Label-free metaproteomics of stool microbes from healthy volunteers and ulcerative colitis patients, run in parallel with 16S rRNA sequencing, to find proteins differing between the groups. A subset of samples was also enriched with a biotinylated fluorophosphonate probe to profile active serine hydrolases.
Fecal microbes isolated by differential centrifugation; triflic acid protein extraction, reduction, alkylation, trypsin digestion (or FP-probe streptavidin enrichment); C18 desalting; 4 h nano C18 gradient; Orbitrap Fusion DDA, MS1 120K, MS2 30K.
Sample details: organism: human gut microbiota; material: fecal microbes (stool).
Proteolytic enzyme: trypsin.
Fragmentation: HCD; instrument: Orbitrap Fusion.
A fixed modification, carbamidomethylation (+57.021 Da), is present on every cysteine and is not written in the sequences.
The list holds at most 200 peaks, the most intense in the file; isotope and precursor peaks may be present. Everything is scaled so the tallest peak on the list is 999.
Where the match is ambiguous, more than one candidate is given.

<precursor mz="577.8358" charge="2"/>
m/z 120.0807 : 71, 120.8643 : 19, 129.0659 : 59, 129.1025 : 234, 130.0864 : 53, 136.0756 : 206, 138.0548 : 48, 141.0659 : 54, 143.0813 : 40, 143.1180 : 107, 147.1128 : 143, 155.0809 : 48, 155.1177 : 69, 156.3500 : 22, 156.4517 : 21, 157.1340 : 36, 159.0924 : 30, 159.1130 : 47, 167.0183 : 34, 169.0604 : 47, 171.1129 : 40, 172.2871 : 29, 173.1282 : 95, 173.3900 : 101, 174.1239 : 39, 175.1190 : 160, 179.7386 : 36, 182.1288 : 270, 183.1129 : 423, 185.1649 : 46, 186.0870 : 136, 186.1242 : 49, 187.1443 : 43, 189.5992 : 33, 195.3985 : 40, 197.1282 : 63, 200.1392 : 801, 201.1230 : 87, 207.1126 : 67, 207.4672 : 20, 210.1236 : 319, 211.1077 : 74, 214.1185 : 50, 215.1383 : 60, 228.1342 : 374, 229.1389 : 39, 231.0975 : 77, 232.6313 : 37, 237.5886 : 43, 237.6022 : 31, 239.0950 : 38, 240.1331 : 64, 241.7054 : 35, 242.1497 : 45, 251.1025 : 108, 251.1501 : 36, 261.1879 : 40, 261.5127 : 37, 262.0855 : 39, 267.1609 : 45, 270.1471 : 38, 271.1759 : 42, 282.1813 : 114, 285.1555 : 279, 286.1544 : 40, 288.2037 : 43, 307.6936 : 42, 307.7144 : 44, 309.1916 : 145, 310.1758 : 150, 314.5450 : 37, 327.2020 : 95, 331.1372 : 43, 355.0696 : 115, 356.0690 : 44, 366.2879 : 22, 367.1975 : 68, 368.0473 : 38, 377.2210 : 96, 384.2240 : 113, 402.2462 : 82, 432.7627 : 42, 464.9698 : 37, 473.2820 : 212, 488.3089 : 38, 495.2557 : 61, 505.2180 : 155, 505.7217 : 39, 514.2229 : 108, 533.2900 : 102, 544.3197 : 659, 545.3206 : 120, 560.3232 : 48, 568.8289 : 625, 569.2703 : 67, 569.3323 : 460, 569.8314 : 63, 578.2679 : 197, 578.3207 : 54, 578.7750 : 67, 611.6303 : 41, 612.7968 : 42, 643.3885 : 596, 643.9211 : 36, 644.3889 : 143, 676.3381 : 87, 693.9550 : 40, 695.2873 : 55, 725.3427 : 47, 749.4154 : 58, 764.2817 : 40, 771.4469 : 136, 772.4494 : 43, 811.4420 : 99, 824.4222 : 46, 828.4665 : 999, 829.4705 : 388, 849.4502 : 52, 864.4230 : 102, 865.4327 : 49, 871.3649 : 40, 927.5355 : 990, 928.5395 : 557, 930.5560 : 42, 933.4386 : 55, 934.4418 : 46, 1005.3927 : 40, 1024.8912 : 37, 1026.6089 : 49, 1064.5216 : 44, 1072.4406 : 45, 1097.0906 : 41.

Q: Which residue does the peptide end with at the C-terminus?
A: Arginine, written R.

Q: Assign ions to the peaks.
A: 143.0813 (internal AA), 143.1180 (internal VA-CO), 171.1129 (internal VA), 175.1190 (y1), 186.0870 (internal GQ), 200.1392 (a2), 210.1236 (b2-H2O), 211.1077 (b2-NH3), 228.1342 (b2), 229.1389 (b2 13C), 242.1497 (internal VAA), 271.1759 (y2-NH3), 285.1555 (internal VGQ), 288.2037 (y2), 309.1916 (b3-H2O), 310.1758 (b3-NH3), 327.2020 (b3), 367.1975 (b4-NH3), 384.2240 (b4), 402.2462 (y3), 473.2820 (y4), 495.2557 (b5-NH3), 544.3197 (y5), 545.3206 (y5 13C), 568.8289 (prec-H2O++), 569.3323 (prec-H2O++ 13C), 569.8314 (prec-H2O++ 13C2), 643.3885 (y6), 644.3889 (y6 13C), 771.4469 (y7), 772.4494 (y7 13C), 811.4420 (y8-NH3), 828.4665 (y8), 829.4705 (y8 13C), 849.4502 (b9-H2O), 927.5355 (y9), 928.5395 (y9 13C), 1026.6089 (y10)

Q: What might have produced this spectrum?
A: QVVGQVAANIR
Match confidence: confident

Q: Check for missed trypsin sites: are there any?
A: It has none.

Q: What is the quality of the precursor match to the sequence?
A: A theoretical m/z of 577.8357 puts the error at +0.3 ppm.